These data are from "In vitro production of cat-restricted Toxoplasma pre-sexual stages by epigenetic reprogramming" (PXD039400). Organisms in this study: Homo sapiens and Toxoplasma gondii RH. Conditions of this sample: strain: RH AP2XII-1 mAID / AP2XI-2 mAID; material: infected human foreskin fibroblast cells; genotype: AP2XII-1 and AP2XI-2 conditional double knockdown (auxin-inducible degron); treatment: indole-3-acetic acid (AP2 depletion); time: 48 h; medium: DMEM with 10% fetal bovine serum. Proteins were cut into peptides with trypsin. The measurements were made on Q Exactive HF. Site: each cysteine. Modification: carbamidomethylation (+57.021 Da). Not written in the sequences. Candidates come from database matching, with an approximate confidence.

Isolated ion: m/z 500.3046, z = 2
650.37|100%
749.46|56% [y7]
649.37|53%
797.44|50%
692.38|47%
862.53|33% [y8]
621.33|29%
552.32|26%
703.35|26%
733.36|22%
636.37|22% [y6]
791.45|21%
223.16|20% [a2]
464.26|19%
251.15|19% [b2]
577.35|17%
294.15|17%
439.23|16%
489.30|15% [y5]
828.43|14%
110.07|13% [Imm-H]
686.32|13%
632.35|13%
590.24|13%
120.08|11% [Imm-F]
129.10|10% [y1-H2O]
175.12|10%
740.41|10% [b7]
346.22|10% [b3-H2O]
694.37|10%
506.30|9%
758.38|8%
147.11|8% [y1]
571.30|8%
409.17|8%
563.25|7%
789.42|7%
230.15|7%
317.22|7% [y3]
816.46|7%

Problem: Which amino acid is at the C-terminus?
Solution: That is lysine (K).

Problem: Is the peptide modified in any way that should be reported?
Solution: No, none to report.

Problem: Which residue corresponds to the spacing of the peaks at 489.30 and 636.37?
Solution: The distance between the peaks is 147.07, which fits the residue mass of phenylalanine (F), 147.07.

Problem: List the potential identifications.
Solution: HLIFTAGLK (0.99)

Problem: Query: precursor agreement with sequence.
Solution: m/z (calc) = 500.3029; error = +3.3 ppm.

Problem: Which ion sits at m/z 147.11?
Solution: m/z: 147.11 | Ion: y1 | Description: the last residue (K), charge 1+

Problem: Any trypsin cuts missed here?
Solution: The peptide contains none.